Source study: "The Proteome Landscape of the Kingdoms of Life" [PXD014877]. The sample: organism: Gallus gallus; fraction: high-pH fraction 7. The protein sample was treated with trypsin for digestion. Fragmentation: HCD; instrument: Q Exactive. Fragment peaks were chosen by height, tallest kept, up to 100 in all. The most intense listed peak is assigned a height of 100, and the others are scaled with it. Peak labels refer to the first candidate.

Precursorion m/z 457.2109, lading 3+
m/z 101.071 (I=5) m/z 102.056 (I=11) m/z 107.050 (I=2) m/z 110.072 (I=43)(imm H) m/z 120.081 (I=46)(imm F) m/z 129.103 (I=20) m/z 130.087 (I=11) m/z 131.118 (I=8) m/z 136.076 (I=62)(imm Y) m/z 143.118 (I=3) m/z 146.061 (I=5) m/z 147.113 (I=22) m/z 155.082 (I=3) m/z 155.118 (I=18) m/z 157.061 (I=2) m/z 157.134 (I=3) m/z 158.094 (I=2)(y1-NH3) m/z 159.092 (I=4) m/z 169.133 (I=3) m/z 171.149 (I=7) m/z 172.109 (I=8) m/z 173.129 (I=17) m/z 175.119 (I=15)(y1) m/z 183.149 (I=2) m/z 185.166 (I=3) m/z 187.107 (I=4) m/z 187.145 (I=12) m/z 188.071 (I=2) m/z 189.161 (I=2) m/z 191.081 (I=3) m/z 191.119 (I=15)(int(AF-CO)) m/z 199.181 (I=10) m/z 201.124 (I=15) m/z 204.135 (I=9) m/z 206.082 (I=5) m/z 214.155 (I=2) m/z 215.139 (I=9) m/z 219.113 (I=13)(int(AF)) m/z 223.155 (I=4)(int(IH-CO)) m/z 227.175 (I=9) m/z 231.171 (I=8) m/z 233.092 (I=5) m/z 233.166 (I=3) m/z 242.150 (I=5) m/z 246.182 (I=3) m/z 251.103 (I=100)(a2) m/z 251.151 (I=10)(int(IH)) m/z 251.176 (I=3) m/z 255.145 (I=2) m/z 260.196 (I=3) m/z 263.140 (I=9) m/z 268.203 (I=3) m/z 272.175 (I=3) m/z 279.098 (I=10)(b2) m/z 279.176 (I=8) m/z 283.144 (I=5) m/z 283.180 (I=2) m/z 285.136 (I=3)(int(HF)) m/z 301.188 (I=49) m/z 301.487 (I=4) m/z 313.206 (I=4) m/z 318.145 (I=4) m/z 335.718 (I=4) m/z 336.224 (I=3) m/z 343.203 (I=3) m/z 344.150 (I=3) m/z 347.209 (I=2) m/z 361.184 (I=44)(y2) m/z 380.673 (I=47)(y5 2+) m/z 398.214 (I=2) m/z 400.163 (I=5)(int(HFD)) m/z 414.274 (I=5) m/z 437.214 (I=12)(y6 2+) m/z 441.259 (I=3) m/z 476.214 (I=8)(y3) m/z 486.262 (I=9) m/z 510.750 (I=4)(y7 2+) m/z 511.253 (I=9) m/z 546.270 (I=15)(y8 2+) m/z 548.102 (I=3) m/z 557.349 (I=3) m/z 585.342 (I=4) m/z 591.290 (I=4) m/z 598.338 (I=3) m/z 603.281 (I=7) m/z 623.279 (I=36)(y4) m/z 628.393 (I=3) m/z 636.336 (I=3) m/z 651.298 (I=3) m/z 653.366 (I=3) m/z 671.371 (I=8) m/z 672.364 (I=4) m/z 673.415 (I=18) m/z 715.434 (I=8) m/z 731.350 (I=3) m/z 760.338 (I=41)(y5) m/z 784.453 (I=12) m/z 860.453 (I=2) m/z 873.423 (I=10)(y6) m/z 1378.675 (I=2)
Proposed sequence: DYAFIHFDE(cam)R (90%)
Chemical formula: C63H84N16O19
Theoretical neutral mass: 1368.6099 Da
Bond coverage: 8 of 9
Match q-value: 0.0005
Precursor neutral mass: 1368.611 Da